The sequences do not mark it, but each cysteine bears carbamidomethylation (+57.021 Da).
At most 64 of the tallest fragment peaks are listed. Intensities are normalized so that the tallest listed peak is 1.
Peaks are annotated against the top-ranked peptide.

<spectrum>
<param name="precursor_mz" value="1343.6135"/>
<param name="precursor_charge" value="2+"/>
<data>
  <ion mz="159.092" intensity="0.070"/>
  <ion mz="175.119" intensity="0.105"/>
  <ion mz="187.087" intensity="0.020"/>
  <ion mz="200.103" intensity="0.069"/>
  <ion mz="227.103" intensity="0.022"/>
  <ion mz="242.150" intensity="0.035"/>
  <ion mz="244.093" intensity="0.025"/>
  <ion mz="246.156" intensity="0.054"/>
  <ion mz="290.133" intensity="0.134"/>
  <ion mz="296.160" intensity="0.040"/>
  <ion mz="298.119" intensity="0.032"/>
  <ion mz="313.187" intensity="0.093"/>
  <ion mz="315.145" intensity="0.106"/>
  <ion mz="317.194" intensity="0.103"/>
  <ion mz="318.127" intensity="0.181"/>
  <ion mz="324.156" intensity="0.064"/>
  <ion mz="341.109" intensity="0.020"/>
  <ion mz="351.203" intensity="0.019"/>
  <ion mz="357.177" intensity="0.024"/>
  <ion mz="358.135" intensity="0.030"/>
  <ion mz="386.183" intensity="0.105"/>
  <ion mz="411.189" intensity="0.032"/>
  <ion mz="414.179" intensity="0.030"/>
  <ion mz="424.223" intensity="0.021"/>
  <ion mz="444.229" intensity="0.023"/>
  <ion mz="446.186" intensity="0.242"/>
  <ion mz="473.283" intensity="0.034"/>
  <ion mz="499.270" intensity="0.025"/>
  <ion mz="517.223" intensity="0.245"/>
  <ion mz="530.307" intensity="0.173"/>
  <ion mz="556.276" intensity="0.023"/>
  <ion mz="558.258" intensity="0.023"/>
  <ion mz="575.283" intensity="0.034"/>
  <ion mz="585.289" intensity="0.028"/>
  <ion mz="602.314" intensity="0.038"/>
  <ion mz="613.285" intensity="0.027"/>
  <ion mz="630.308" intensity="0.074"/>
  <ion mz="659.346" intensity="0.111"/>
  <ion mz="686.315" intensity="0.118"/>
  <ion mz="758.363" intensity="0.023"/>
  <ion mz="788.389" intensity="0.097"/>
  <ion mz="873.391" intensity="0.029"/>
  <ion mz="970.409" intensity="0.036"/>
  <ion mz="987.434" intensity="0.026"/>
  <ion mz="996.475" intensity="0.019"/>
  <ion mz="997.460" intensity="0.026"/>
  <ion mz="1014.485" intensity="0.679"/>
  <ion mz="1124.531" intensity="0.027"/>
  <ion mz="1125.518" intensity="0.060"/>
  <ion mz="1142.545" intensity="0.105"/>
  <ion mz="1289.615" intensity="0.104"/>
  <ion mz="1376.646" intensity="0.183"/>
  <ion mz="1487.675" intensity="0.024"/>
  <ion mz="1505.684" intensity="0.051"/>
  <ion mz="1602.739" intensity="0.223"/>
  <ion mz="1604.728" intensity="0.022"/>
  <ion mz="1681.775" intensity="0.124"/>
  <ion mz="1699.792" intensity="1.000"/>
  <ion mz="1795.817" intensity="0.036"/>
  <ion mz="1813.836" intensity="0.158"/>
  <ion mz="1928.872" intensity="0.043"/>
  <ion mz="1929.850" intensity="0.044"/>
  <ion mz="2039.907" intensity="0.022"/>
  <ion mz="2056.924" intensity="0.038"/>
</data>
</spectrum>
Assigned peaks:
175.119,y(1)
246.156,y(2)
317.194,y(3)
473.283,y(5)
530.307,y(6)
659.346,y(7)
788.389,y(8)
1014.485,y(10)
1142.545,y(11)
1289.615,y(12)
1376.646,y(13)
1505.684,y(14)
1602.739,y(15)
1699.792,y(16)
1813.836,y(17)
1928.872,y(18)
2056.924,y(19)
318.127,b(2)
446.186,b(3)
517.223,b(4)
630.308,b(5)
758.363,b(6)
873.391,b(7)
987.434,b(8)
996.475,y(10)-18
997.460,y(10)-17
1124.531,y(11)-18
1125.518,y(11)-17
1487.675,y(14)-18
1681.775,y(16)-18
1795.817,y(17)-18
2039.907,y(19)-17
613.285,b(5)-17
970.409,b(8)-17
290.133,a(2)
602.314,a(5)
200.103,QA internal
227.103,PE internal
242.150,LQ internal
244.093,QD internal
313.187,QAL internal
315.145,WQ internal
324.156,PPE internal
357.177,LQD internal
358.135,QDN internal
386.183,WQA internal
411.189,PPES internal
499.270,WQAL internal
558.258,PPESF internal
686.315,PPESFQ internal
159.092,W immonium
Call: MWQALQDNPPESFQPEEEGGVAAR
How sure: near certain, 99%
Lower-ranked matches: none
Modifications: none
Chemical formula: C116H172N32O40S
Mass error: -0.2 ppm
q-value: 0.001
Neutral mass: 2685.212 Da
Order not shown by the fragments: M1-W2, P15-E16, G20-V21

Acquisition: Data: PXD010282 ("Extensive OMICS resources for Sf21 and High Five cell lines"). Organisms in this study: Spodoptera frugiperda and Trichoplusia ni. The sample: strain: Sf21; material: cells; extract: tryptic peptides, high pH reversed-phase prefractionated; method: MaxQuant Andromeda peak list, HCD FTMS. Digested with trypsin. The software merged each recognised isotope cluster into one peak at charge 1.